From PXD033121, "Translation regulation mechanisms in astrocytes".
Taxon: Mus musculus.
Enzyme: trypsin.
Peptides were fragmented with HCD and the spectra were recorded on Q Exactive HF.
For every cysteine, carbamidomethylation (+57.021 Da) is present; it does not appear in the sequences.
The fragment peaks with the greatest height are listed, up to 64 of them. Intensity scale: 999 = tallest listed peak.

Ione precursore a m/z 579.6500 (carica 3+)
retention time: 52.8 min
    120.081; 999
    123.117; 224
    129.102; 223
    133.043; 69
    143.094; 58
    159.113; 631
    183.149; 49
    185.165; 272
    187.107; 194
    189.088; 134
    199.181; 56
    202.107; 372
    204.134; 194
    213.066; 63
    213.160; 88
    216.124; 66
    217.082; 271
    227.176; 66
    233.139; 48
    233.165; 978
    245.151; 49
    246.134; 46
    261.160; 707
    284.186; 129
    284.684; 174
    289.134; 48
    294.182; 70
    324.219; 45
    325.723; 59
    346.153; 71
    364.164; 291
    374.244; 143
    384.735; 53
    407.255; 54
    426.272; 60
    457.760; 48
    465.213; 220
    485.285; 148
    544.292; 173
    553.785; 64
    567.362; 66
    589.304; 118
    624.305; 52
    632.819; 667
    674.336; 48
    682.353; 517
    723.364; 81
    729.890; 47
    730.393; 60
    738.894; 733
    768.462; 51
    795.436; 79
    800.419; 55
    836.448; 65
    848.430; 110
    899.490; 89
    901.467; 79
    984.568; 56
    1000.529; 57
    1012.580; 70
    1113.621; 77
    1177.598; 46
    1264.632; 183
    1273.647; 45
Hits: unassigned